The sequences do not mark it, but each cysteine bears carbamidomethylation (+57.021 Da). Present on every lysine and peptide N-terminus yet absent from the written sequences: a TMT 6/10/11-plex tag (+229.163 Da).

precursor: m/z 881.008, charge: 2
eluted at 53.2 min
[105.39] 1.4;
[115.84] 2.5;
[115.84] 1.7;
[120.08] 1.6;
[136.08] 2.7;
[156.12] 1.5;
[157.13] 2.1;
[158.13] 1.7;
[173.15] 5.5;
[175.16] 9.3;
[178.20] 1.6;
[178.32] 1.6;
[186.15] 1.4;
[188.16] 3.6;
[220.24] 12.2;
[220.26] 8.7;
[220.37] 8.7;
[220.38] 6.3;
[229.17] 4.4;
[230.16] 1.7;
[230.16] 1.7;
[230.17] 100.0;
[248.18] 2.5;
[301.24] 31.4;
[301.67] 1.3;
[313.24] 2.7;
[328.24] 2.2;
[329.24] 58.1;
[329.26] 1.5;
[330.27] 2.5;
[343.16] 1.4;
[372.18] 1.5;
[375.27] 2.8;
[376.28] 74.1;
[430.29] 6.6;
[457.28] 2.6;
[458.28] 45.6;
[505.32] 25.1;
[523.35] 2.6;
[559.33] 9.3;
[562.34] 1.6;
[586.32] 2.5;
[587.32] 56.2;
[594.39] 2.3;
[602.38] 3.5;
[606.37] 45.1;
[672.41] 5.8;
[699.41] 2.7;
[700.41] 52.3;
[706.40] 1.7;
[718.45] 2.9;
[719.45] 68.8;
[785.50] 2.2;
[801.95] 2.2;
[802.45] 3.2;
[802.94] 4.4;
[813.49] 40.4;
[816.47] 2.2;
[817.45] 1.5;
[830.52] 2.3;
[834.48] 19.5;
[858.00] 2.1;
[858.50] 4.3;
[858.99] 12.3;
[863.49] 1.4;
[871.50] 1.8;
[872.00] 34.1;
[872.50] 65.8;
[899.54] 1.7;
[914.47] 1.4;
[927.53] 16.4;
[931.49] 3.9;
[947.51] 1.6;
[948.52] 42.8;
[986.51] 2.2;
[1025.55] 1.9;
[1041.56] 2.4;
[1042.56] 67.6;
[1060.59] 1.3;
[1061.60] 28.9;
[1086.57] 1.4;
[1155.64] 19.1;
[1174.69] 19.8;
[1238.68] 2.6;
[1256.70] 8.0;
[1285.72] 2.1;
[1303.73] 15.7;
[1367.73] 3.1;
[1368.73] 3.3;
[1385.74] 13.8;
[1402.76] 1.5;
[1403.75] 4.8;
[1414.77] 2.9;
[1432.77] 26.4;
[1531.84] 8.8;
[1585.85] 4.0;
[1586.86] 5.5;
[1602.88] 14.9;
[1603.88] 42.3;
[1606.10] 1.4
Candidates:
  VEELLNDITEK, 99%
Molecular formula: C72[13C]8H135N15[15N]2O26; Share of listed intensity explained: 80%; Bond coverage: 10 of 10; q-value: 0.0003; From protein: Polyhydroxyalkanoate synthesis regulator phasin (DQK91_20565, A0A6P1ZA79); Position in protein: 21-31; Neutral mass: 1760.001 Da; Order not fixed by the main ion series: none
Peak identities:
230.17	whole tag
301.24	a1
329.24	b1
343.16	internal LND
372.18	internal EEL
376.28	y1
430.29	a2
458.28	b2
505.32	y2
559.33	a3
587.32	b3
606.37	y3
672.41	a4
700.41	b4
719.45	y4
785.50	a5
813.49	b5
816.47	y5-H2O
817.45	y5-NH3
834.48	y5
872.00	precursor-H2O^2
872.50	precursor-NH3^2
899.54	a6
927.53	b6
931.49	y6-NH3
948.52	y6
1042.56	b7
1061.60	y7
1155.64	b8
1174.69	y8
1238.68	b9-H2O
1256.70	b9
1285.72	y9-H2O
1303.73	y9
1367.73	b10-H2O
1368.73	b10-H2O iso1
1385.74	b10
1414.77	y10-H2O
1432.77	y10

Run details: Species: Oceanidesulfovibrio marinus. Recorded for this sample: run type: fraction series; strain: CS1; material: cells. The enzyme used for digestion was trypsin. MS2 spectra: HCD, acquired on Q Exactive Plus.